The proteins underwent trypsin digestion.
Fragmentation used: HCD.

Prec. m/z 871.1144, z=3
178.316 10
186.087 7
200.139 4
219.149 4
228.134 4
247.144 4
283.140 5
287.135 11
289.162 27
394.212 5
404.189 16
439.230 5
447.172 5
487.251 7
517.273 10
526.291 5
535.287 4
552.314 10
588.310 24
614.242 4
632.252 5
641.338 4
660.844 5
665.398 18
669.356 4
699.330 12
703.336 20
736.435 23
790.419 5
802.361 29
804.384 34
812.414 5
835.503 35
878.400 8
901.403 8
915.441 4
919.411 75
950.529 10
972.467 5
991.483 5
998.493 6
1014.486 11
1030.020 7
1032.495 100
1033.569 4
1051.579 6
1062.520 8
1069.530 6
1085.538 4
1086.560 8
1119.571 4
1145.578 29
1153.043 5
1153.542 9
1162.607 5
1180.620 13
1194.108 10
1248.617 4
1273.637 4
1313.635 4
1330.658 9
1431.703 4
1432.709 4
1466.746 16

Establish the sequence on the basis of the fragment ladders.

The 3+ precursor ion, m/z 871.1144, has neutral mass 2610.321 Da.

y ladder, read from the C-terminal end, beginning with water plus a proton (19.018):
y2 289.162: +270.144 = tentatively N + R, order unknown
y3 404.189: +115.027 = D
y4 517.273: +113.084 = L/I
y5 588.310: +71.037 = A
y6 703.336: +115.026 = D
y7 804.384: +101.048 = T
y8 919.411: +115.027 = D
y9 1032.495: +113.084 = L/I
y10 1145.578: +113.083 = L/I
y11 1273.637: +128.059 = Q
y12 1330.658: +57.021 = G
y13 1431.703: +101.045 = T
End of the y ladder to MH+: 1179.63 = a gap, not read here

The b ions, taken from the N-terminus, build up from a proton (1.007):
b 439.230: +438.223 = a gap, not read here
b 552.314: +113.084 = L/I
b 665.398: +113.084 = L/I
b 736.435: +71.037 = A
b 835.503: +99.068 = V
b 950.529: +115.026 = D
b 1051.579: +101.050 = T
b 1180.620: +129.041 = E
b 1466.746: +286.126 = a gap, not read here

Reading, N- to C-terminus: <438.223>LLAVDTETGQLLDTDALD<270.144> (unresolved stretches are given as masses). Any L could be I.

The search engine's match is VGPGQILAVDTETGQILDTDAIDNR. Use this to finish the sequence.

VGPGQ accounts for the 438.223 gap (calc. 438.223).
NR accounts for the 270.144 gap (calc. 270.144).
The peptide's calculated mass is 2610.314 Da.

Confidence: 0.99
Peak annotations:
mz,ion
289.16,y2
404.19,y3
517.27,y4
588.31,y5
703.34,y6
804.38,y7
919.41,y8
1032.50,y9
1145.58,y10
1273.64,y11
1330.66,y12
1431.70,y13
439.23,b5
552.31,b6
665.40,b7
736.44,b8
835.50,b9
950.53,b10
1051.58,b11
1180.62,b12
1466.75,b15
901.40,y8-H2O
1014.49,y9-H2O
1313.64,y12-NH3
535.29,b6-NH3
1033.57,b11-H2O
1162.61,b12-H2O
186.09,int. GQ
283.14,int. PGQ
287.14,int. TGQ
447.17,int. DTET
1432.71,y13 isotope